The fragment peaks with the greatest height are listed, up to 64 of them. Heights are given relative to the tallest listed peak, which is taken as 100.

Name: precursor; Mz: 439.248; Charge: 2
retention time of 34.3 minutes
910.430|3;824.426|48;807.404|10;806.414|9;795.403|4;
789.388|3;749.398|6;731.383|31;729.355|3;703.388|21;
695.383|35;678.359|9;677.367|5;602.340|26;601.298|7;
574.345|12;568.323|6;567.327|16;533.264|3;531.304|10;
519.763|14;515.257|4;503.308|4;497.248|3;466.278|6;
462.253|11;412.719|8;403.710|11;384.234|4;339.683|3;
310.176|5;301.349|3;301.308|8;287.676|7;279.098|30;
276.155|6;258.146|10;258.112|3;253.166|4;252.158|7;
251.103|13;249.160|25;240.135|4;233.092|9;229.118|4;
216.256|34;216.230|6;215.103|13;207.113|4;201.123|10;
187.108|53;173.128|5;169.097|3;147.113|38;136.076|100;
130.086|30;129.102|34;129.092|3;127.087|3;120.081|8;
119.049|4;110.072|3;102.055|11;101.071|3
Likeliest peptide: IRNFAEK
Probability correct: 90%
Modified residues: none
Chemical formula: C39H64N12O11
Theoretical neutral mass: 876.4818 Da
Intensity explained: 30%
Cleavages seen: 4 of 6
Protein's organism: Mus musculus
Observed mass: 876.481 Da
Specificity: one end was not made by the enzyme
Fragment annotation:
y1 147.11
y1-H2O 129.10
b6 731.38
y1-NH3 130.09
b5 602.34
a6 703.39
a5 574.35
immonium E 102.06
y2-H2O 258.15
b4 531.30
immonium F 120.08
y2 276.16
b2-NH3 253.17
a4 503.31
b3 384.23

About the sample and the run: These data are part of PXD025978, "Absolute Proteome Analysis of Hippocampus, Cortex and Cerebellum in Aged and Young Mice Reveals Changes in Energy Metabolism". Species sampled: Mus musculus. The sample: strain: C57BL/10J; extract: SDS lysate, MED FASP LysC and trypsin digest. Enzymatic digestion was performed using trypsin. Instrument used: Q Exactive HF. Fragmentation used: HCD.